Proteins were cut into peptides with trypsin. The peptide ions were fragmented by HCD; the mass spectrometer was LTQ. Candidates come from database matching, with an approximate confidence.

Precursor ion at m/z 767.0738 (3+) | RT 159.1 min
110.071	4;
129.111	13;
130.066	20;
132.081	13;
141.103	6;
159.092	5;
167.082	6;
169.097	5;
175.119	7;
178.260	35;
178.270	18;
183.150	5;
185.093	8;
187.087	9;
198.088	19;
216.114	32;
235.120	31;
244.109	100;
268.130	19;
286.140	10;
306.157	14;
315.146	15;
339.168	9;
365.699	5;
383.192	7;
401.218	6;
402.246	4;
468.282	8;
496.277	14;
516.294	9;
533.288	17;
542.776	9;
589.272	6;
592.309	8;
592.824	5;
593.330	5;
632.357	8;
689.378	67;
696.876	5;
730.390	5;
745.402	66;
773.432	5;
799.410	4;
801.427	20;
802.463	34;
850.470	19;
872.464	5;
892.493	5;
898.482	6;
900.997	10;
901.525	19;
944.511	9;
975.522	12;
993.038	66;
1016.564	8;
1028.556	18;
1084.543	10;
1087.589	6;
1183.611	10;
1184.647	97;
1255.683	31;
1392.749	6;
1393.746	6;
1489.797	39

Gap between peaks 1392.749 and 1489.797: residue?
The gap comes to 97.048. The residue that fits is proline (P), residue mass 97.053.

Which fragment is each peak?
y1 175.119; y3 402.246; y4 533.288; y5 632.357; y6 689.378; y7 802.463; y8 901.525; y9 1016.564; y10 1087.589; y11 1184.647; y11++ 592.824; y12 1255.683; y13 1392.749; y13++ 696.876; y14 1489.797; y14++ 745.402; y16++ 850.470; y17++ 900.997; y18++ 944.511; y19++ 993.038; y20++ 1028.556; b2 244.109; b3 315.146; a2 216.114; int. AP-CO 141.103; int. PS-H2O 167.082; int. AP 169.097; int. PS 185.093; int. PH 235.120; int. PST-H2O 268.130; int. PST 286.140; int. PHA 306.157; int. PSTP 383.192; int. PSTPI 496.277; int. PIPHA 516.294; int. PHAPAD 589.272; int. PSTPIP 593.330; imm. H 110.071; imm. W 159.092; y13 isotope 1393.746

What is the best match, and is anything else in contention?
GWAPSTPIPHAPADVIGVMNLR
Probability: 0.99
Alternative assignments: none

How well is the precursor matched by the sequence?
That is an error of +2.3 ppm, since the calculated m/z is 767.0720.

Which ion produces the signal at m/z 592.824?
m/z 592.824 corresponds to y11++, i.e. the last 11 residues (PADVIGVMNLR), charge 2+.

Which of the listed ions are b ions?
b2 and b3.